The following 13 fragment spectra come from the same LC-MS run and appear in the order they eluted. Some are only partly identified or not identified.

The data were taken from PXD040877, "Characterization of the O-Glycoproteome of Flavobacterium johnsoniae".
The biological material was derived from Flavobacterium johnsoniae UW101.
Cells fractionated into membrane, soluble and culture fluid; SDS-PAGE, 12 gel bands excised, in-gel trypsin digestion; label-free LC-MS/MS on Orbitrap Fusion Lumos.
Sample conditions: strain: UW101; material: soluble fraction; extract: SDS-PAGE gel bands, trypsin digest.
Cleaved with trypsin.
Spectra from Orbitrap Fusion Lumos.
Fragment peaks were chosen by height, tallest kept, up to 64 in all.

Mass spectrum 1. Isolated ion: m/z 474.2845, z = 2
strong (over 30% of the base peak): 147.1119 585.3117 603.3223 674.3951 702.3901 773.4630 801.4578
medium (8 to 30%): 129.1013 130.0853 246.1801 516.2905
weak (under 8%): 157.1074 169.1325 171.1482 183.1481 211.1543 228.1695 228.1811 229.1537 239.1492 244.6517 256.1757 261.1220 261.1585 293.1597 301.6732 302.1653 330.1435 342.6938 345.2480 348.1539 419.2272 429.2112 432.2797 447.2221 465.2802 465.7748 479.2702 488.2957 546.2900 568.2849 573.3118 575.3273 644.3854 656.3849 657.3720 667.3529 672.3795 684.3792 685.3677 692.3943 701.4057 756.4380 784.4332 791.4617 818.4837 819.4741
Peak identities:
  129.1013 y1-H2O
  130.0853 y1-NH3
  147.1119 y1
  228.1695 y2-H2O
  228.1811 a2
  229.1537 y2-NH3
  239.1492 b2-NH3
  246.1801 y2
  256.1757 b2
  261.1220 int PY
  293.1597 b5-H2O(2+)
  302.1653 b5(2+)
  330.1435 int PYS-H2O
  342.6938 b6-H2O(2+)
  345.2480 y3
  348.1539 int PYS
  432.2797 y4
  447.2221 int VPYS
  465.2802 prec-H2O(2+)
  465.7748 prec-NH3(2+)
  488.2957 a4
  516.2905 b4
  546.2900 int PYSVV
  575.3273 a5
  585.3117 b5-H2O
  603.3223 b5
  674.3951 a6
  684.3792 b6-H2O
  685.3677 b6-NH3
  692.3943 y6
  702.3901 b6
  773.4630 a7
  784.4332 b7-NH3
  791.4617 y7
  801.4578 b7
Shortlist:
  RVPYSVVK 99%
Precursor error: -5.9 ppm; Cleavages seen: 6 of 7; Neutral mass: 946.554 Da; Residues whose order the peaks leave open: P3-Y4

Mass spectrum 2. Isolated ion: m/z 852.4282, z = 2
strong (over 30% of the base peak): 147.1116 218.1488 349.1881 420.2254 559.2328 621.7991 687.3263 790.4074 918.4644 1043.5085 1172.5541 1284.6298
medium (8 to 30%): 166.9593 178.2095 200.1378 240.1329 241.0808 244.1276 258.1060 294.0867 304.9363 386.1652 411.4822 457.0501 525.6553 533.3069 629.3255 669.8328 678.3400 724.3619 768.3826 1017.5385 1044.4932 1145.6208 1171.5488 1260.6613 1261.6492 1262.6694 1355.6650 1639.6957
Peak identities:
  147.1116 y1
  200.1378 y2-H2O
  218.1488 y2
  240.1329 b2-H2O
  244.1276 int DK
  258.1060 int QE
  349.1881 y3
  386.1652 int QEQ
  420.2254 y4
  533.3069 y5
  559.2328 b5
  669.8328 b12-NH3(2+)
  678.3400 b12(2+)
  687.3263 b6
  768.3826 b7-H2O
  790.4074 y7
  918.4644 y8
  1017.5385 y9
  1145.6208 y10
  1171.5488 b10
  1172.5541 b10 iso1
  1260.6613 y11
  1284.6298 b11
  1355.6650 b12
Shortlist:
  KEGEDKVQEQIAMAK 99%
Precursor error: -8.3 ppm; Cleavages seen: 10 of 14; Neutral mass: 1702.842 Da; Residues whose order the peaks leave open: K1-E4, E9-Q10

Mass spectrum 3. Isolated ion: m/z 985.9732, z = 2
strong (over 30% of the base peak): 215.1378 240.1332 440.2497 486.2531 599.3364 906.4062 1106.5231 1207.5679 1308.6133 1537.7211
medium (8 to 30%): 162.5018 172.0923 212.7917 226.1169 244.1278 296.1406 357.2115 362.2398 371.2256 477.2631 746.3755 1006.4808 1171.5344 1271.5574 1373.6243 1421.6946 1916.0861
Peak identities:
  215.1378 a2
  357.2115 int KDI
  362.2398 y3
  371.2256 b3
  477.2631 y4
  486.2531 b4
  599.3364 b5
  746.3755 y6-CH4SO
  906.4062 y7-CH4SO
  1106.5231 y9-CH4SO
  1207.5679 y10-CH4SO
  1271.5574 y10
  1308.6133 y11-CH4SO
  1421.6946 y12-CH4SO
Shortlist:
  IEKDITTTVC[Carbamidomethyl]WM[Oxidation]DSKK 90%
Precursor error: -8.6 ppm; Cleavages seen: 6 of 15; Neutral mass: 1969.932 Da; Residues whose order the peaks leave open: I1-K3, T7-M12, S14-K16

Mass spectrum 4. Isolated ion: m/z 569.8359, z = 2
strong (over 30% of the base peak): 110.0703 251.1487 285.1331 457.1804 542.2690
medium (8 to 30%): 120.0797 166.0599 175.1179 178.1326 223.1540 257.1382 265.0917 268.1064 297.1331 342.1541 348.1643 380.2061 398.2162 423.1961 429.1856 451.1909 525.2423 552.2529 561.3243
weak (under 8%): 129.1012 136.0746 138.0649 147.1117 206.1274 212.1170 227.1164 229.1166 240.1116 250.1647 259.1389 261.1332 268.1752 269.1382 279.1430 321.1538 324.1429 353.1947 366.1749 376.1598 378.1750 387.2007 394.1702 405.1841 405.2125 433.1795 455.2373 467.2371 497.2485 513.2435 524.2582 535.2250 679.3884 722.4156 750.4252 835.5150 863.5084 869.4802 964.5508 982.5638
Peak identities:
  120.0797 imm(F)
  136.0746 imm(Y)
  175.1179 y1
  259.1389 y2-NH3
  353.1947 y6-NH3(2+)
  561.3243 prec-NH3(2+)
  679.3884 b5
  722.4156 y6
  750.4252 b6
  835.5150 a7
  863.5084 b7
  869.4802 y7
  964.5508 b8
  982.5638 y8
Shortlist:
  RLFYVALTR 90%
Precursor error: -7.6 ppm; Cleavages seen: 7 of 8; Neutral mass: 1137.657 Da; Residues whose order the peaks leave open: Y4-V5

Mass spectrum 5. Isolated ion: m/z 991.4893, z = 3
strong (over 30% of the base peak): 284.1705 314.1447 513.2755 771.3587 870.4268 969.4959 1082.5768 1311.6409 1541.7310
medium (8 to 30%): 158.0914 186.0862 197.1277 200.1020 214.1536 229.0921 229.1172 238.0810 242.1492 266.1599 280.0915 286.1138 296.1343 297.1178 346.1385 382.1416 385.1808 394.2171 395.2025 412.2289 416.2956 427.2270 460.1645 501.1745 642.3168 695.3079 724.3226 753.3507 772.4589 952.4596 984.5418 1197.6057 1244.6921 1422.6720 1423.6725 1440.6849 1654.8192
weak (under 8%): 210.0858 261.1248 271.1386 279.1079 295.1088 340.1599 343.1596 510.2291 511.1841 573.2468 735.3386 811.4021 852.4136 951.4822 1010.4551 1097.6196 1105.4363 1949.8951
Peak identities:
  158.0914 y1-NH3
  416.2956 y3
  772.4589 y7
  952.4596 b9
  984.5418 y9
  1097.6196 y10
  1244.6921 y11
Shortlist:
  SHVHSAVFSPQC[Carbamidomethyl]DYLFLPDLGADKIR 60%
Neutral mass: 2971.446 Da

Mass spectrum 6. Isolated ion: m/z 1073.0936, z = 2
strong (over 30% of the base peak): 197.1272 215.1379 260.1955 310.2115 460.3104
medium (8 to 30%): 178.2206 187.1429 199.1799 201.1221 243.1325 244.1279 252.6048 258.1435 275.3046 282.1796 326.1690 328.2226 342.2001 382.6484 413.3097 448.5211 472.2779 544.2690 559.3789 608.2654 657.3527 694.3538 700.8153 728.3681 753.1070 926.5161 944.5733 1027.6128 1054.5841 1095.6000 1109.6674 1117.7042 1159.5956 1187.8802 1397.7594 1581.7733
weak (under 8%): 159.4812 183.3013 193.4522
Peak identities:
  187.1429 a2
  197.1272 b2-H2O
  201.1221 int SL
  215.1379 b2
  244.1279 int DK
  260.1955 y2
  310.2115 b3-H2O
  328.2226 b3
  342.2001 int LLD
  460.3104 y4
  559.3789 y5
  728.3681 b13-H2O(2+)
  944.5733 y9
  1027.6128 y10-CH4SO
  1054.5841 b9
  1397.7594 y13-CH4SO
Shortlist:
  ITLLDKNQQM[Oxidation]ANSLVSLLK 90%
Precursor error: -6.9 ppm; Cleavages seen: 7 of 18; Neutral mass: 2144.173 Da; Residues whose order the peaks leave open: I1-T2, L4-Q9, A11-L14, S16-L17, L18-K19

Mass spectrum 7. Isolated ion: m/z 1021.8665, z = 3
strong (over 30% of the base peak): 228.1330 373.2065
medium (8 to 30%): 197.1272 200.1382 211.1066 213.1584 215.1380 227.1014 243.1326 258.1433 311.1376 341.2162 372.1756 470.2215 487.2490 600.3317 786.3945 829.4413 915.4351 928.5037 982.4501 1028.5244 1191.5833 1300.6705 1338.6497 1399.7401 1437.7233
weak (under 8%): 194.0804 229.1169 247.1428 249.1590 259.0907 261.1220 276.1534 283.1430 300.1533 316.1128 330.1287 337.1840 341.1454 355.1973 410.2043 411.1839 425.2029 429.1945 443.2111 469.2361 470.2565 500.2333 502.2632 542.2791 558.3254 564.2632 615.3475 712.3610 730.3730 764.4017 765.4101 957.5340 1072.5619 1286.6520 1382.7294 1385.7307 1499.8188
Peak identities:
  200.1382 a2
  211.1066 b2-NH3
  215.1380 int IE-CO
  227.1014 int PE
  228.1330 b2
  229.1169 int ID
  243.1326 int IE
  247.1428 int VF
  258.1433 y2-H2O
  259.0907 int EE
  276.1534 y2
  283.1430 int FY-CO
  300.1533 int LEG
  311.1376 int FY
  316.1128 int EGE
  330.1287 int EEA
  341.1454 int NPE
  341.2162 b3
  355.1973 y3-H2O
  372.1756 int IEE
  373.2065 y3
  410.2043 int VFY
  429.1945 int LEGE
  443.2111 int IEEA
  469.2361 y4-H2O
  470.2215 y4-NH3
  470.2565 b4
  487.2490 y4
  500.2333 int QIEE
  502.2632 int PFKE
  600.3317 y5
  615.3475 int PFKEI
  730.3730 int PFKEID
  764.4017 b13(2+)
  786.3945 y7
  915.4351 y8
  1028.5244 y9
  1191.5833 y10
  1338.6497 y11
  1437.7233 y12
Shortlist:
  VQIEEAKPFKEIDVVFYLEGEINPEK 99%
Precursor error: -2.5 ppm; Cleavages seen: 14 of 25; Neutral mass: 3062.578 Da; Residues whose order the peaks leave open: V1-Q2, E5-D13, G20-E21, E25-K26

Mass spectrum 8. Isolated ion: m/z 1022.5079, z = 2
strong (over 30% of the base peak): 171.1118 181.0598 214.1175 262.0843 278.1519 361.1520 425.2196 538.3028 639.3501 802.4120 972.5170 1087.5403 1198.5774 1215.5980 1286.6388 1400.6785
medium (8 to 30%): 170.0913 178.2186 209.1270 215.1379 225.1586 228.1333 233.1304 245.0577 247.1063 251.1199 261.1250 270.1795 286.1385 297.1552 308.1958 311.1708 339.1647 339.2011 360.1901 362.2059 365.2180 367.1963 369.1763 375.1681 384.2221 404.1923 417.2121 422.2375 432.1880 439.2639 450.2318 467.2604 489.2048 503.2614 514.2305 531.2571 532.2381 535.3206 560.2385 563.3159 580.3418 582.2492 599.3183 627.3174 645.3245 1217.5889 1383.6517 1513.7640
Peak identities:
  171.1118 b2
  214.1175 int VN
  215.1379 int TL
  228.1333 int IN
  261.1250 y2-NH3
  262.0843 int NM[Oxidation]
  270.1795 b3
  278.1519 y2
  286.1385 int DGL
  361.1520 int VNM[Oxidation]
  362.2059 int TLF
  367.1963 b4-NH3
  375.1681 int NM[Oxidation]I
  384.2221 b4
  425.2196 y3
  467.2604 b5-CH4SO
  503.2614 a5
  514.2305 b5-NH3
  531.2571 b5
  538.3028 y4
  580.3418 b6-CH4SO
  627.3174 b6-NH3
  639.3501 y5
  802.4120 y6
  972.5170 y8
  1087.5403 y9
  1198.5774 y10-NH3
  1215.5980 y10
  1286.6388 y11
  1383.6517 y12-NH3
  1400.6785 y12
  1513.7640 y13
Shortlist:
  GLVNM[Oxidation]INAQDGLYTLFMK 99%
Precursor error: -7.7 ppm; Cleavages seen: 14 of 17; Neutral mass: 2043.001 Da; Residues whose order the peaks leave open: G1-L2, G11-L12, M17-K18

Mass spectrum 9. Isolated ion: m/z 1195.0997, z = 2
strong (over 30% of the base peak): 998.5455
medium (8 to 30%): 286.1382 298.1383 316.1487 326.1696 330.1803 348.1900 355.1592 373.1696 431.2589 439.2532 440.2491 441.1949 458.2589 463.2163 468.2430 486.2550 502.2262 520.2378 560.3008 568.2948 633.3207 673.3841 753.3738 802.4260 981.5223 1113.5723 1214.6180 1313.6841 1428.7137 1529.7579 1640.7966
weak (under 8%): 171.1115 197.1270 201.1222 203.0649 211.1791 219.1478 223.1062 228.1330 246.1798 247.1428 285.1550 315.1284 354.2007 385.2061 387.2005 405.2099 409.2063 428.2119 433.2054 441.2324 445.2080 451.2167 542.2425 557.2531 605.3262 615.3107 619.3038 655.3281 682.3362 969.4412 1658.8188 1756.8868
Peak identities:
  171.1115 b2
  197.1270 int PV
  201.1222 int SL
  203.0649 int DS
  219.1478 int FV-CO
  228.1330 int VQ
  246.1798 y2
  247.1428 int FV
  285.1550 int NAV
  286.1382 b3
  298.1383 int IDS-H2O
  315.1284 int ENA
  316.1487 int IDS
  326.1696 int PVE
  330.1803 int SLF-H2O
  348.1900 int SLF
  355.1592 b4-H2O
  373.1696 b4
  428.2119 int IENA
  431.2589 y4
  439.2532 int PVEI
  441.1949 int DPVE
  458.2589 a5
  463.2163 int DSLF
  468.2430 b5-H2O
  486.2550 b5
  560.3008 y5
  568.2948 int PVEIE
  605.3262 a6
  615.3107 b6-H2O
  633.3207 b6
  673.3841 y6
  682.3362 int PVEIEN
  802.4260 y7
  981.5223 y9-NH3
  998.5455 y9
  1113.5723 y10
  1214.6180 y11
  1313.6841 y12
  1428.7137 y13
  1529.7579 y14
  1640.7966 y15-NH3
  1756.8868 y16
Shortlist:
  GIDSLFVQTDVTDPVEIENAVK 99%
Precursor error: -8.9 ppm; Cleavages seen: 16 of 21; Neutral mass: 2388.185 Da; Residues whose order the peaks leave open: G1-I2, V7-Q8, P14-V15, N19-A20, V21-K22

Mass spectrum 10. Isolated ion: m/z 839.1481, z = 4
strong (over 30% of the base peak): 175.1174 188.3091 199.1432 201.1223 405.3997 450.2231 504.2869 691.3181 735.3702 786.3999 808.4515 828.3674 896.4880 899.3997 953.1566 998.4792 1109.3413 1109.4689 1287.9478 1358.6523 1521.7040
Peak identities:
  175.1174 y1
  691.3181 y5
  735.3702 y12(2+)
  808.4515 b7
  828.3674 y6
  899.3997 y7
  998.4792 y8
Shortlist:
  [Gln->pyro-Glu]-QDKVQIISC[Carbamidomethyl]TGANLEEDIMNLVAHSHYER 90%
Precursor error: -5.5 ppm; Cleavages seen: 7 of 28; Neutral mass: 3352.563 Da; Residues whose order the peaks leave open: Q1-I7, S8-D17, I18-L21, S25-E28

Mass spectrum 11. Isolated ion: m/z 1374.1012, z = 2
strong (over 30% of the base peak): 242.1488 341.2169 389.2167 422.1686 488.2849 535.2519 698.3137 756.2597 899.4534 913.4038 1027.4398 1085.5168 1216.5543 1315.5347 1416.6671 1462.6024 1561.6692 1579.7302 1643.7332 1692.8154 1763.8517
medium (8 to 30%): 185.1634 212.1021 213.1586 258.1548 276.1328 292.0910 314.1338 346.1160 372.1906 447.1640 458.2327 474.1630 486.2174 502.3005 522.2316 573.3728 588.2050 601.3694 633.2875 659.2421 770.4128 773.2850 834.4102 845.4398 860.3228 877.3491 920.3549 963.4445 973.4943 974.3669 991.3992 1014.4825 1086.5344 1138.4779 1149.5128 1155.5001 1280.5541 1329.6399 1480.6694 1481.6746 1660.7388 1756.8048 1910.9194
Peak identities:
  212.1021 b2
  258.1548 y2-CH4SO
  458.2327 y4-CH4SO
  522.2316 y4
  588.2050 b5
  756.2597 b7-NH3
  770.4128 y7-CH4SO
  773.2850 b7
  834.4102 y7
  899.4534 y8-CH4SO
  920.3549 b8
  963.4445 y8
  974.3669 b9-NH3
  1014.4825 y18-H2O(2+)
  1085.5168 y10-CH4SO
  1149.5128 y10
  1216.5543 y11-CH4SO
  1280.5541 y11
  1329.6399 y12-CH4SO
  1416.6671 y13-CH4SO
  1480.6694 y13
  1481.6746 y13 iso1
  1579.7302 y14-CH4SO
  1643.7332 y14
  1692.8154 y15-CH4SO
  1756.8048 y15
  1763.8517 y16-CH4SO
  1910.9194 y17-CH4SO
Shortlist:
  NPDTC[Carbamidomethyl]NAFAIYSLMADEAQIAEM[Oxidation]R 99%
Precursor error: -5.8 ppm; Cleavages seen: 12 of 23; Neutral mass: 2746.188 Da; Residues whose order the peaks leave open: N1-P2, D3-C5, N6-A7, S12-L13, A15-D16, A18-I20, A21-R24

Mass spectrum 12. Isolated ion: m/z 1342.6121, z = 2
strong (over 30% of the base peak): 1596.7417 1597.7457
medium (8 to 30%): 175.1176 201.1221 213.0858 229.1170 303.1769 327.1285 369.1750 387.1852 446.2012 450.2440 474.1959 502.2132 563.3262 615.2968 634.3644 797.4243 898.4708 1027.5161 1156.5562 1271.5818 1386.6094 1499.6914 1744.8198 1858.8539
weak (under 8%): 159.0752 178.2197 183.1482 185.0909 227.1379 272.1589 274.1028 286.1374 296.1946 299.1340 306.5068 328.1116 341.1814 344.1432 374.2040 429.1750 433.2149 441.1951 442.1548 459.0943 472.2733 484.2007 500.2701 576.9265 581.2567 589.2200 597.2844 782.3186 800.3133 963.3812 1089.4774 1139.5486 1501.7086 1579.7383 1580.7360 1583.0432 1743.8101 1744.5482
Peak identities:
  159.0752 b2
  175.1176 y1
  185.0909 int DP-CO
  201.1221 int ID-CO
  213.0858 int DP
  229.1170 int ID
  272.1589 b3
  286.1374 int GID
  303.1769 y2
  327.1285 int PDN
  328.1116 int DPD
  344.1432 int DLD
  369.1750 b4-H2O
  387.1852 b4
  433.2149 y3-NH3
  441.1951 int DLDP
  442.1548 int DPDN
  450.2440 y3
  472.2733 a5
  474.1959 int PDNF
  500.2701 b5
  563.3262 y4
  597.2844 b6-H2O
  615.2968 b6
  634.3644 y5
  797.4243 y6
  898.4708 y7
  1027.5161 y8
  1156.5562 y9
  1271.5818 y10
  1386.6094 y11
  1499.6914 y12
  1596.7417 y13
  1597.7457 y13 iso1
  1743.8101 y14
Shortlist:
  TGIDLDPDNFPIDDEETYALFQR 99%
Precursor error: -7.2 ppm; Cleavages seen: 19 of 22; Neutral mass: 2683.210 Da; Residues whose order the peaks leave open: T1-G2, P7-N9

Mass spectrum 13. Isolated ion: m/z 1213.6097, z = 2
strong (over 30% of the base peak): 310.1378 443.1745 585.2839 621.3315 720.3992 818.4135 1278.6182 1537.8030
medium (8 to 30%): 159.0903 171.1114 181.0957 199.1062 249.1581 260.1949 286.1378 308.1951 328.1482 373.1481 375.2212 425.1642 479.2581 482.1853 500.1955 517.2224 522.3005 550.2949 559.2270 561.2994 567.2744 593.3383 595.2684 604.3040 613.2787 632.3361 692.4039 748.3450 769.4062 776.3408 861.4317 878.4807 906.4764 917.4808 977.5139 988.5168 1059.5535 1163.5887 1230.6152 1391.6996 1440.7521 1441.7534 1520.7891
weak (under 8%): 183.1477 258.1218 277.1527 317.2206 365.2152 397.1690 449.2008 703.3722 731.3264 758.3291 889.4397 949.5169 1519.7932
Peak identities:
  159.0903 imm(W)
  249.1581 a2
  260.1949 y2
  277.1527 b2
  286.1378 int DGL
  308.1951 int LPP
  310.1378 int PTE-H2O
  328.1482 int PTE
  365.2152 int GLPP
  373.1481 int AWD
  375.2212 y3
  443.1745 int PTED
  479.2581 int PPLGN
  500.1955 int PTEDG
  550.2949 int PPLGNA
  559.2270 int WAWD
  561.2994 y4
  613.2787 int PTEDGL
  632.3361 y5
  748.3450 a7
  758.3291 b7-H2O
  769.4062 y14(2+)
  776.3408 b7
  818.4135 y6
  917.4808 y7
  988.5168 y8
  1059.5535 y9
  1230.6152 y11
  1440.7521 y13
  1441.7534 y13 iso1
  1519.7932 y14-H2O
  1520.7891 y14-NH3
  1537.8030 y14
Shortlist:
  YLPTEDGLPPLGNAAVWAWDIK 99%
Precursor error: -11.1 ppm; Cleavages seen: 13 of 21; Neutral mass: 2425.205 Da; Residues whose order the peaks leave open: Y1-L2, P3-G7, P10-L11, G12-N13, I21-K22